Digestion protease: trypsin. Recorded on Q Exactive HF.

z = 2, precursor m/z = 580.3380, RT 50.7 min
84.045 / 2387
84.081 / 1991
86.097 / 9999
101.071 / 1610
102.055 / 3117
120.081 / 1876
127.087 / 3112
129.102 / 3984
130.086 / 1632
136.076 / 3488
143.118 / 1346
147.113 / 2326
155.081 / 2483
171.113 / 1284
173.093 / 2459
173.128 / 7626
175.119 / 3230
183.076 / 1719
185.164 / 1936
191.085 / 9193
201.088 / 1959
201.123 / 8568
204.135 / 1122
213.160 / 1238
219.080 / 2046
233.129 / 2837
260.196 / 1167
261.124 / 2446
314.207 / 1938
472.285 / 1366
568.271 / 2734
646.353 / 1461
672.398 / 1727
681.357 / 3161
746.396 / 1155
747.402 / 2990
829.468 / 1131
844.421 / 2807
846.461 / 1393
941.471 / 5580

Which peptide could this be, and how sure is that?
VTIVTGGASGIGK
Reliability: confident

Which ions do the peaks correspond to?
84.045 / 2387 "?"
84.081 / 1991 "K-NH3 immonium"
86.097 / 9999 "L/I immonium"
101.071 / 1610 "?"
102.055 / 3117 "?"
120.081 / 1876 "?"
127.087 / 3112 "?"
129.102 / 3984 "y1-H2O"
130.086 / 1632 "y1-NH3"
136.076 / 3488 "?"
143.118 / 1346 "?"
147.113 / 2326 "y1"
155.081 / 2483 "?"
171.113 / 1284 "?"
173.093 / 2459 "?"
173.128 / 7626 "a2"
175.119 / 3230 "?"
183.076 / 1719 "?"
185.164 / 1936 "?"
191.085 / 9193 "?"
201.088 / 1959 "?"
201.123 / 8568 "b2"
204.135 / 1122 "y2"
213.160 / 1238 "?"
219.080 / 2046 "?"
233.129 / 2837 "?"
260.196 / 1167 "?"
261.124 / 2446 "?"
314.207 / 1938 "b3"
472.285 / 1366 "?"
568.271 / 2734 "?"
646.353 / 1461 "y8"
672.398 / 1727 "?"
681.357 / 3161 "?"
746.396 / 1155 "?"
747.402 / 2990 "y9"
829.468 / 1131 "?"
844.421 / 2807 "?"
846.461 / 1393 "y10"
941.471 / 5580 "?"
Likely co-fragmented peptide: M[Oxidation]APYIYTER/2 at m/z 580.28, with y1 175.119 | b2 219.080 | y4 568.271 | y5 681.357 | y6 844.421 | y7 941.471